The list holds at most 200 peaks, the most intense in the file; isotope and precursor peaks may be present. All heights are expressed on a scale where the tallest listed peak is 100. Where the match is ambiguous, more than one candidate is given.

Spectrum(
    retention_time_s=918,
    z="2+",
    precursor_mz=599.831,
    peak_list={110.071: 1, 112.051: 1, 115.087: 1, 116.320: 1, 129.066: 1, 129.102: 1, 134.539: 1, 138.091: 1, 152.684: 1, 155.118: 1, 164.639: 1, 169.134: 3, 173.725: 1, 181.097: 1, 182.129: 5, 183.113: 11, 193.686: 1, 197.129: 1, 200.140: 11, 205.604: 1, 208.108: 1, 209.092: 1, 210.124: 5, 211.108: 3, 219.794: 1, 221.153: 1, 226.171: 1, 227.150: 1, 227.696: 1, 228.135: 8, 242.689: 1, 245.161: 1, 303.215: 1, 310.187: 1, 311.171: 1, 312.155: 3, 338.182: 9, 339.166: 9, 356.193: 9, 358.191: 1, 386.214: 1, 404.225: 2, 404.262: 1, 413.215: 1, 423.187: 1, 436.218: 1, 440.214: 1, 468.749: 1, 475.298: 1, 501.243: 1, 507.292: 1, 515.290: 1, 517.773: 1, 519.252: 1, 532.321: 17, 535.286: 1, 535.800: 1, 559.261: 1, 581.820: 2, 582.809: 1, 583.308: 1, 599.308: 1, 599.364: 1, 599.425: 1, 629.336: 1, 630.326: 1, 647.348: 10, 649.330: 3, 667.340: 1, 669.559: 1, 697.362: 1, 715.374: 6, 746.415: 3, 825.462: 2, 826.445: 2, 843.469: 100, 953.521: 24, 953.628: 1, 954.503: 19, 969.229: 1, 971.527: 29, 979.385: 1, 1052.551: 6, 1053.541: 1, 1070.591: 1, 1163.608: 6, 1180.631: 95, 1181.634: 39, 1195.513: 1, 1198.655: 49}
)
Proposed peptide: QVQPVDGATRK - 99%
Monoisotopic mass: 1197.6466 Da; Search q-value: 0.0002; Protein: UPF0488 protein C8orf33 (C8orf33, Q9H7E9); Protein's organism: Homo sapiens; Residues whose order the peaks leave open: none
Annotation: 129.066 = internal GA, 129.102 = y1-18, 169.134 = internal PV-28, 197.129 = internal PV, 200.140 = a2, 210.124 = b2-18, 211.108 = b2-17, 228.135 = b2, 303.215 = y2, 312.155 = internal PVD, 338.182 = b3-18, 339.166 = b3-17, 356.193 = b3, 386.214 = internal GATR, 404.262 = y3, 436.218 = b4-17, 440.214 = internal QPVD, 475.298 = y4, 515.290 = y5-17, 517.773 = b10-18(2+), 532.321 = y5, 535.286 = b5-17, 535.800 = y10(2+), 629.336 = y6-18, 630.326 = y6-17, 647.348 = y6, 649.330 = b6-18, 667.340 = b6, 746.415 = y7, 825.462 = y8-18, 826.445 = y8-17, 843.469 = y8, 953.521 = y9-18, 954.503 = y9-17, 971.527 = y9, 1052.551 = b10, 1070.591 = y10, 1198.655 = precursor

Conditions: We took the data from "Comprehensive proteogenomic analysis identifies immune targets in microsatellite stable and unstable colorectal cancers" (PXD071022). The sample material stems from Homo sapiens. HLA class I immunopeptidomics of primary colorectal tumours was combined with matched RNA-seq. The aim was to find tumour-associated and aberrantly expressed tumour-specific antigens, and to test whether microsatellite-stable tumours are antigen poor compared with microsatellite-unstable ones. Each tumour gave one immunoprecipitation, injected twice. Experimental condition: material: primary tumor tissue (colon); clinical group: colorectal adenocarcinoma; extract: HLA class I peptides (W6/32 immunoprecipitation). No protease step here; the peptides were measured undigested. MS/MS acquired on Orbitrap Ascend.